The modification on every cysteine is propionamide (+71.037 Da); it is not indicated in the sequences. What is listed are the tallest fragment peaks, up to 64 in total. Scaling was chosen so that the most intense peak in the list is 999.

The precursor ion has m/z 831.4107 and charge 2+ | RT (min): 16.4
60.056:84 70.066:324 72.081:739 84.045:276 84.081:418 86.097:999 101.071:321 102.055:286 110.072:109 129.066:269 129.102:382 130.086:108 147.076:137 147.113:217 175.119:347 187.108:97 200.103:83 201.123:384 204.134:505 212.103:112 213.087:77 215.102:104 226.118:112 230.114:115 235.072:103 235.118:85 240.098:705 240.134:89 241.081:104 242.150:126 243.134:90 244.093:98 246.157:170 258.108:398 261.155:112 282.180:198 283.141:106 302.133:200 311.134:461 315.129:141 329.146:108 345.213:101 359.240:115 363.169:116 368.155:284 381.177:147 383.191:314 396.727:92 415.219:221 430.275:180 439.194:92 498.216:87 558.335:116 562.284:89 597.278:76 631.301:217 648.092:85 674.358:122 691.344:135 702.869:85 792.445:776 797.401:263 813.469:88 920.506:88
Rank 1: EQAGADGLQPHQALAR
Assignment confidence: 90%
Modifications: none
Monoisotopic mass: 1660.8281 Da
Precursor mass error: -12.8 ppm
Intensity explained: 53%
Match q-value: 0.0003
Neutral mass: 1660.807 Da
Identified fragments: 86.097: imm. L/I | 792.445: y7 | 240.098: b2-H2O | 311.134: b3-H2O | 258.108: b2 | 175.119: y1 | 70.066: imm. P | 101.071: imm. Q | 102.055: a1 | 368.155: b4-H2O | 84.045: imm. E-H2O | 129.066: int. AG | 430.275: y4 | 246.157: y2 | 315.129: int. AGAD | 242.150: int. LQ | 558.335: y5 | 230.114: a2 | 359.240: y3 | 226.118: int. QP | 110.072: imm. H | 329.146: b3 | 241.081: b2-NH3 | 244.093: int. GAD | 439.194: b5-H2O | 920.506: y8 | 702.869: y14++ | 235.118: int. PH | 200.103: int. QA

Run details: The protein sample was treated with trypsin for digestion. The instrument in this experiment was Q Exactive HF; ions were fragmented by HCD.